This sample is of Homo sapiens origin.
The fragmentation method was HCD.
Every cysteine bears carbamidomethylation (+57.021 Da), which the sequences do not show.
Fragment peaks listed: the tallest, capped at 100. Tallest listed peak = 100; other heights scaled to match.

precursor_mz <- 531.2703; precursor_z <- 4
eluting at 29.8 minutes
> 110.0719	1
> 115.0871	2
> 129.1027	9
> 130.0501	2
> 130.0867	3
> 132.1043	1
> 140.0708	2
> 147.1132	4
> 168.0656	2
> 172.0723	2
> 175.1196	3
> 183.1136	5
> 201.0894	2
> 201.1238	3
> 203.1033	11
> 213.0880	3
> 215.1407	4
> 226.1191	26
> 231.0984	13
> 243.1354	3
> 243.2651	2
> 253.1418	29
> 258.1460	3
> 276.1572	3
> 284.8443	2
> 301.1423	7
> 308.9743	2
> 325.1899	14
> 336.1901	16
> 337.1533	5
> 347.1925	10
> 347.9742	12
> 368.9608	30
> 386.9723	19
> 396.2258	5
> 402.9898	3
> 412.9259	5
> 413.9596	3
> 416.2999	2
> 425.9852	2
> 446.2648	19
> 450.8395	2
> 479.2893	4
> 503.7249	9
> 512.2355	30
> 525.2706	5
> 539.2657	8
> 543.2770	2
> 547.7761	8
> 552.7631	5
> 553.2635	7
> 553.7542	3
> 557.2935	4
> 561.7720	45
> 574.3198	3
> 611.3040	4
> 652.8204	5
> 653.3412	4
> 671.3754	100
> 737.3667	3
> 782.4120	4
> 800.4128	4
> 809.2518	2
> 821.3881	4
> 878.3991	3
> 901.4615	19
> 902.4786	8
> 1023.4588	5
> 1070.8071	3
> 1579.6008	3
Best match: RKGHEENGDVVTEPQVAEK 99%
Modified residues: none | Molecular formula: C88H144N28O33 | Theoretical neutral mass: 2121.0451 Da | Share of listed intensity explained: 68% | Bond coverage: 12 of 18 | From protein: ATP-binding cassette sub-family F member 2 (ABCF2, Q9UG63) | Protein positions: 24-42 | Species: Homo sapiens | Neutral mass: 2121.052 Da | Order not fixed by the main ion series: R1-H4, N7-D9
Labelled peaks: 110.0719 imm(H), 129.1027 y1-18, 130.0867 y1-17, 147.1132 y1, 172.0723 int NG, 183.1136 int VT-18, 201.0894 int AE, 201.1238 int VT, 203.1033 int TE-28, 213.0880 int TE-18, 226.1191 int PQ, 231.0984 int TE, 258.1460 y2-18, 276.1572 y2, 325.1899 int PQV, 336.1901 y6(2+), 347.1925 y3, 396.2258 int PQVA, 446.2648 y4, 479.2893 b4, 503.7249 b9-17(2+), 512.2355 b9(2+), 525.2706 int PQVAE, 552.7631 b10-18(2+), 553.2635 b10-17(2+), 557.2935 y5-17, 561.7720 b10(2+), 574.3198 y5, 611.3040 b11(2+), 652.8204 b12-18(2+), 671.3754 y6, 737.3667 b6, 782.4120 y7-18, 800.4128 y7, 901.4615 y8, 1023.4588 b9